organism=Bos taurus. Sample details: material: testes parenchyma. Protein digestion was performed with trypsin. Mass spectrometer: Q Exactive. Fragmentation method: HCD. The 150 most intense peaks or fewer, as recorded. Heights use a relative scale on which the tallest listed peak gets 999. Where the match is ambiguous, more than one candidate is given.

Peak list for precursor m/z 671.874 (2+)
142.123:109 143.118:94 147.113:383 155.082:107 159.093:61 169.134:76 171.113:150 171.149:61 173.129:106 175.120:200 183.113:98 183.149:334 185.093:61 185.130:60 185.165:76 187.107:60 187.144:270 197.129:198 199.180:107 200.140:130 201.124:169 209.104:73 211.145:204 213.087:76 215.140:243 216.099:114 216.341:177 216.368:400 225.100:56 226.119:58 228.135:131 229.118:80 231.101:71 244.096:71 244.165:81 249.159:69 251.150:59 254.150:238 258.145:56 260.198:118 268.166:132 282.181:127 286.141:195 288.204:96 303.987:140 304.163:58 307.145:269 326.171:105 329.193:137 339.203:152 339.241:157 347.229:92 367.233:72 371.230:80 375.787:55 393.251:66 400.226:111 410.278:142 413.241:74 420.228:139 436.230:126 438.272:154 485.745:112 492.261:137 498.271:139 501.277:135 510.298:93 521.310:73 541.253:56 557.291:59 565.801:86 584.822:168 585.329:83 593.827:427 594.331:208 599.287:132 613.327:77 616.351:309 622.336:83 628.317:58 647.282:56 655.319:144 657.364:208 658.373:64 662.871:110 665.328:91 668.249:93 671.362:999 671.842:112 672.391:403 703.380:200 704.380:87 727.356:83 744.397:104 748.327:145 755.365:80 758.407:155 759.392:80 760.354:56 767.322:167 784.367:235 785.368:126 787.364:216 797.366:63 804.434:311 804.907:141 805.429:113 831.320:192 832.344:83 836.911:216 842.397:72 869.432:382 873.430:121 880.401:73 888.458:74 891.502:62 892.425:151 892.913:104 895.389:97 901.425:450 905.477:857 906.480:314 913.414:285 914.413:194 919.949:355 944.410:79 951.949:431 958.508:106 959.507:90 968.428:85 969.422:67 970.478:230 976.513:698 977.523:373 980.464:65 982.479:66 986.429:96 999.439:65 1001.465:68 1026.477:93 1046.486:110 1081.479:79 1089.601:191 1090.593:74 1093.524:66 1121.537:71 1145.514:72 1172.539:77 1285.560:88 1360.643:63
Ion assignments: 905.477 [y8] | 976.513 [y9] | 593.827 [y11^2] | 147.113 [y1] | 977.523 [y9 iso1] | 906.480 [y8 iso1] | 804.434 [y7] | 616.351 [y5] | 307.145 [y2] | 254.150 [b3] | 594.331 [y11^2 iso1] | 703.380 [y6] | 286.141 [internal TSP] | 1089.601 [y10] | 584.822 [y11-H2O^2] | 339.241 [a4] | 438.272 [b5] | 339.203 [internal GPLA] | 410.278 [a5] | 420.228 [y3] | 268.166 [internal GPL] | 282.181 [internal PLA] | 662.871 [prec-H2O^2] | 958.508 [y9-H2O] | 959.507 [y9-H2O iso1] | 704.380 [y6 iso1] | 622.336 [y12^2] | 585.329 [y11-H2O^2 iso1] | 888.458 [y8-NH3] | 521.310 [b6-H2O] | 367.233 [b4]
Proposed sequence: VGPLATTSPVLC(+57.02)K
Reliability: 99%
Formula: C59H103N15O18S; Cleavages seen: 11 of 12; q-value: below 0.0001; Protein: Inositol-3-phosphate synthase 1 (ISYNA1, Q2NL29); Organism: Bos taurus
Another precursor seems to contribute: GGLNTPLHESDFSGVTPQR/3 at m/z 671.33, with 175.120 [y1] | 228.135 [b3] | 501.277 [y4] | 657.364 [y6] | 744.397 [y7] | 1093.524 [y10]